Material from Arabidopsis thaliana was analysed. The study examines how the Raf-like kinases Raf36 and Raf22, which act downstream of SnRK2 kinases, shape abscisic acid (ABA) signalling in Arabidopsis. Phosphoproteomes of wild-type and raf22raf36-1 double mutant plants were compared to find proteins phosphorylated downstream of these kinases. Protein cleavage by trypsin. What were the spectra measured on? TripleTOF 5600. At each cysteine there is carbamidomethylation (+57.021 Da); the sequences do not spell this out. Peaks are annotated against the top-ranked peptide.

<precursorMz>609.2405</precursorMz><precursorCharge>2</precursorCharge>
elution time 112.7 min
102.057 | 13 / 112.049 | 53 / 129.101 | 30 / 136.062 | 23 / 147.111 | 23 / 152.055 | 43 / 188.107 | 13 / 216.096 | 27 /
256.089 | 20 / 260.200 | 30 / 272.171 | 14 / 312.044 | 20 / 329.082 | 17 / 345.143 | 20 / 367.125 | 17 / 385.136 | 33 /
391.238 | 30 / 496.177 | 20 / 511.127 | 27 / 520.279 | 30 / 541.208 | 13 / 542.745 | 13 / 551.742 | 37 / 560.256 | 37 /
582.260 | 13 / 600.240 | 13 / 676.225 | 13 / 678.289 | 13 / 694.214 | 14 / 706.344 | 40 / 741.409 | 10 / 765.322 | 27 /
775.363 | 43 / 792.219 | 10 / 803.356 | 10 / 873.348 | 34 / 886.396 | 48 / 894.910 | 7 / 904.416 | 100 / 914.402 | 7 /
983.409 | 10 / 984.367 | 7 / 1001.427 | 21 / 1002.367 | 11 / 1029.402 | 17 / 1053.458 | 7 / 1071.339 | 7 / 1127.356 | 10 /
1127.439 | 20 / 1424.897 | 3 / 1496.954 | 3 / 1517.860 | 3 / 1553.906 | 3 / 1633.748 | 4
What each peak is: imm. E 102.06; y1-H2O+ 129.10; y1+ 147.11; b2+ 216.10; y2+ 260.20; b3+ 345.14; y3+ 391.24; y4+ 520.28; prec-H3PO4++ 560.26; prec-H2O++ 600.24; y6+ 706.34; y7-H3PO4+ 775.36; y7+ 873.35; y8-H3PO4+ 904.42; y8-H2O+ 984.37; y8+ 1002.37
Candidates, best first: {"TNES[Phospho]GEEMLK": "99%"}
Molecular formula: C45H77N12O23PS
Calculated mass: 1216.4683 Da
Mass error: -1.5 ppm
Explained intensity: 43%
Neutral mass: 1216.466 Da
Stretches of unproven order: T1-N2, G5-E6